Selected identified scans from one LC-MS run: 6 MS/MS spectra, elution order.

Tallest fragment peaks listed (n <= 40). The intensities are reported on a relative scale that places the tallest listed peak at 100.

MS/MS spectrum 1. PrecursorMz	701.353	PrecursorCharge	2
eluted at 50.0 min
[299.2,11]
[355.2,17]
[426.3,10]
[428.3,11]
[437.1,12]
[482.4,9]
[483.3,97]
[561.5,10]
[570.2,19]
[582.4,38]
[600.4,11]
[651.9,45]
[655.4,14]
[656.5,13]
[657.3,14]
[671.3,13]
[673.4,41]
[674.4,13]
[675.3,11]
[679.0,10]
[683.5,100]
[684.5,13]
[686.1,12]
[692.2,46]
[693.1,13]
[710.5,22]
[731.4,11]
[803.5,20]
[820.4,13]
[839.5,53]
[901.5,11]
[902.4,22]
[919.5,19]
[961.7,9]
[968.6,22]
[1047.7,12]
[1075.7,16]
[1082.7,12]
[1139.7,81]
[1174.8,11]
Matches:
  VYGNEEQVGAGIR[Label:13C(6)15N(4)] (almost certain, 99%)
Protein match: Oxidoreductase (NWMN_1678, A0A0H3KH77)
Residues: 48-60
Observed mass: 1400.691 Da
Explained peaks: 355.2 [y3 +GIR[Label:13C(6)15N(4)]]; 426.3 [y4 +A]; 483.3 [y5 +G]; 582.4 [y6 +V]; 710.5 [y7 +Q]; 839.5 [y8 +E]; 968.6 [y9 +E]; 1082.7 [y10 +N]; 1139.7 [y11 +G]; 570.2 [y11 2+]; 651.9 [y12 2+ +Y]; 820.4 [b7]; 919.5 [b8 +V]; 1047.7 [b10 +GA]; 561.5 [y11-H2O 2+]; 901.5 [b8-H2O]; 902.4 [b8-NH3]

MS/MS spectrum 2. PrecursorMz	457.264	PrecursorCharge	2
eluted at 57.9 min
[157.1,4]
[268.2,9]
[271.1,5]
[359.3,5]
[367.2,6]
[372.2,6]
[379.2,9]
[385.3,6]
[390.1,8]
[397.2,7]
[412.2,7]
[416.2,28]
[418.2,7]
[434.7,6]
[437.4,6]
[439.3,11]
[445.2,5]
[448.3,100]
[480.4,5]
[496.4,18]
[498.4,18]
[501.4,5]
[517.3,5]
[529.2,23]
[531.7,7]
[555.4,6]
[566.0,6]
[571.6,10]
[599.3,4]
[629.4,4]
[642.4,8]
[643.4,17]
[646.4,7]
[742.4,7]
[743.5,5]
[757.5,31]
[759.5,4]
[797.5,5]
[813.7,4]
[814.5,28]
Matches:
  VGNFVEIK[Label:13C(6)15N(2)] (almost certain, 99%)
Protein match: Bifunctional protein GlmU (glmU, Q99WA4)
Residues: 343-350
Observed mass: 912.513 Da
Explained peaks: 268.2 [y2 +IK[Label:13C(6)15N(2)]]; 397.2 [y3 +E]; 496.4 [y4 +V]; 643.4 [y5 +F]; 757.5 [y6 +N]; 814.5 [y7 +G]; 157.1 [b2 +VG]; 271.1 [b3 +N]; 418.2 [b4 +F]; 517.3 [b5 +V]; 646.4 [b6 +E]; 759.5 [b7 +I]; 797.5 [y7-NH3]; 629.4 [b6-NH3]; 742.4 [b7-NH3]; 379.2 [y3-H2O or y6 2+]; 448.3 [prec-H2O 2+]

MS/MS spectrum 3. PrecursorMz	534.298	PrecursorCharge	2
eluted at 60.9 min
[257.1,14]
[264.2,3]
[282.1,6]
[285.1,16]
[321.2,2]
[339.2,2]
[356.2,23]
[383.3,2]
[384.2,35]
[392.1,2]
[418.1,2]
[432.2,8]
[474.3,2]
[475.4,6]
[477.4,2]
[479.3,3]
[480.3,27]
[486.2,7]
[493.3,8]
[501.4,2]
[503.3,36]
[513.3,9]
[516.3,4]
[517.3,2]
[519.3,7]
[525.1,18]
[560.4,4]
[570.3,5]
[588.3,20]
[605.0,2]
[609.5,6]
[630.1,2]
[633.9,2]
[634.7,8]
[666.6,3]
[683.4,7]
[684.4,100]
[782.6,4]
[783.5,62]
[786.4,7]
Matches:
  GGGIVFGPTPR[Label:13C(6)15N(4)] (almost certain, 99%)
Protein match: Large ribosomal subunit protein uL4 (rplD, A6QJ91)
Residues: 85-95
Observed mass: 1066.581 Da
Explained peaks: 282.1 [y2 +PR[Label:13C(6)15N(4)]]; 383.3 [y3 +T]; 480.3 [y4 +P]; 684.4 [y6 +FG]; 783.5 [y7 +V]; 477.4 [y9 2+ +GI]; 285.1 [b4]; 384.2 [b5 +V]; 588.3 [b7 +FG]; 786.4 [b9 +PT]; 264.2 [y2-H2O]; 519.3 [y5-H2O]; 513.3 [b6-H2O]; 570.3 [b7-H2O]; 257.1 [a4]; 356.2 [a5]; 503.3 [a6]; 560.4 [a7]; 525.1 [prec-H2O 2+]

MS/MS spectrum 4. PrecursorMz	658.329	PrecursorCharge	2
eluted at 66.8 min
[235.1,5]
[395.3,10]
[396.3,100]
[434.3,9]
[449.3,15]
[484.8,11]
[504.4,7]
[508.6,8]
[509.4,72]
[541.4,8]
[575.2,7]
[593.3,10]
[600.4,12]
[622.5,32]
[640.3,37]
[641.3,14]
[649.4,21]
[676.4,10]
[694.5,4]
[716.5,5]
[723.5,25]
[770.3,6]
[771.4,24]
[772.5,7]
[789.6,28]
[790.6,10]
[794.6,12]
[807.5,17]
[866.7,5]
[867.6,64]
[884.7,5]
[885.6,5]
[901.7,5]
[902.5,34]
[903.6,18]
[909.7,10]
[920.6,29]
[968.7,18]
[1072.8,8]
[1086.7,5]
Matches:
  ENYDATIIPNR[Label:13C(6)15N(4)] (almost certain, 99%)
Protein match: DNA-directed RNA polymerase subunit beta (rpoB, A6QEJ4)
Residues: 156-166
Observed mass: 1314.643 Da
Explained peaks: 396.3 [y3 +PNR[Label:13C(6)15N(4)]]; 509.4 [y4 +I]; 622.5 [y5 +I]; 723.5 [y6 +T]; 794.6 [y7 +A]; 909.7 [y8 +D]; 1072.8 [y9 +Y]; 593.3 [b5]; 694.5 [b6 +T]; 807.5 [b7 +I]; 920.6 [b8 +I]; 504.4 [b4-H2O]; 575.2 [b5-H2O]; 676.4 [b6-H2O]; 902.5 [b8-H2O]; 649.4 [prec-H2O 2+]; 903.6 [b8-H2O 13C]

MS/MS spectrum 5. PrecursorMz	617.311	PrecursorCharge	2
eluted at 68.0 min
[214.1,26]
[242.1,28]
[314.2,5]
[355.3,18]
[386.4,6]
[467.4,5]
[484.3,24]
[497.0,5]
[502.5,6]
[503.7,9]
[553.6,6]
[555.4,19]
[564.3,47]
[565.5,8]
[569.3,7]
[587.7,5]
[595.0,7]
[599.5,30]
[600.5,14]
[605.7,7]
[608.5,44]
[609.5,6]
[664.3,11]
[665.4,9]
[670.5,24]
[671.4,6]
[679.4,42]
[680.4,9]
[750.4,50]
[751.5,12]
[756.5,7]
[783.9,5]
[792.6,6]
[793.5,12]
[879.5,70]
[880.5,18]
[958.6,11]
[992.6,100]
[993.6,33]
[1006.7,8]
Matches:
  [Carbamidomethyl]-ALLEADPEYR (highly likely, 85%)
Protein match: Small ribosomal subunit protein uS9 (rpsI, A6QJ59)
Residues: 86-95
Observed mass: 1232.607 Da
Explained peaks: 467.4 [y3 +EYR]; 564.3 [y4 +P]; 679.4 [y5 +D]; 750.4 [y6 +A]; 879.5 [y7 +E]; 992.6 [y8 +L]; 497.0 [y8 2+]; 553.6 [y9 2+ +L]; 242.1 [b2 +[Carbamidomethyl]-AL]; 355.3 [b3 +L]; 484.3 [b4 +E]; 555.4 [b5 +A]; 670.5 [b6 +D]; 214.1 [a2]; 608.5 [prec-H2O 2+]; 565.5 [y4 13C]; 671.4 [b6 13C]; 680.4 [y5 13C]; 751.5 [y6 13C]; 880.5 [y7 13C]; 993.6 [y8 13C]

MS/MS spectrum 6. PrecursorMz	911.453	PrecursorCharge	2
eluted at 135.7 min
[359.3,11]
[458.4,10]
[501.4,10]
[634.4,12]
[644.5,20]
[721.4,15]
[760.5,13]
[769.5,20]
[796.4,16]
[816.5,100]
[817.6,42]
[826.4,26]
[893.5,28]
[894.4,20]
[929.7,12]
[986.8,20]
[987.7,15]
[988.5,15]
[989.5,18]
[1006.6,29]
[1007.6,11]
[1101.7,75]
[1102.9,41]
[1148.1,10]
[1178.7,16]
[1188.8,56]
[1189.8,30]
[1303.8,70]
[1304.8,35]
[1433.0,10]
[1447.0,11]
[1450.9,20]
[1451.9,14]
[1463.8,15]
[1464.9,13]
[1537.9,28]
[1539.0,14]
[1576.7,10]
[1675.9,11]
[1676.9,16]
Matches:
  GNISFDSN[Deamidated]GIGDWVIVK (highly likely, 95%)
Protein match: Glutamate--tRNA ligase (gltX, A6QEI0)
Residues: 173-189
Observed mass: 1820.891 Da
Explained peaks: 359.3 [y3 +IVK]; 458.4 [y4 +V]; 644.5 [y5 +W]; 816.5 [y7 +GD]; 929.7 [y8 +I]; 986.8 [y9 +G]; 1101.7 [y10 +N[Deamidated]]; 1188.8 [y11 +S]; 1303.8 [y12 +D]; 1450.9 [y13 +F]; 1537.9 [y14 +S]; 769.5 [y14 2+]; 826.4 [y15 2+ +I]; 634.4 [b6]; 721.4 [b7 +S]; 893.5 [b9 +N[Deamidated]G]; 1006.6 [b10 +I]; 1178.7 [b12 +GD]; 1463.8 [b14 +WV]; 1576.7 [b15 +I]; 1675.9 [b16 +V]; 760.5 [y14-H2O 2+]; 501.4 [b5-H2O]; 989.5 [b10-NH3]; 817.6 [y7 13C]; 894.4 [b9 13C]; 987.7 [y9 13C]; 1007.6 [b10 13C]; 1102.9 [y10 13C]; 1189.8 [y11 13C]; 1304.8 [y12 13C]; 1451.9 [y13 13C]; 1464.9 [b14 13C]; 1539.0 [y14 13C]

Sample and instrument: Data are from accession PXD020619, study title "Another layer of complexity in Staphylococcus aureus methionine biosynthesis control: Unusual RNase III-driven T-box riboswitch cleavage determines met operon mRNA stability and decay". Sample origin: Staphylococcus aureus subsp. aureus str. Newman. Protease used: trypsin. Fragmentation mode: CID. Fragment masses are of low resolution, good to about 0.5 m/z.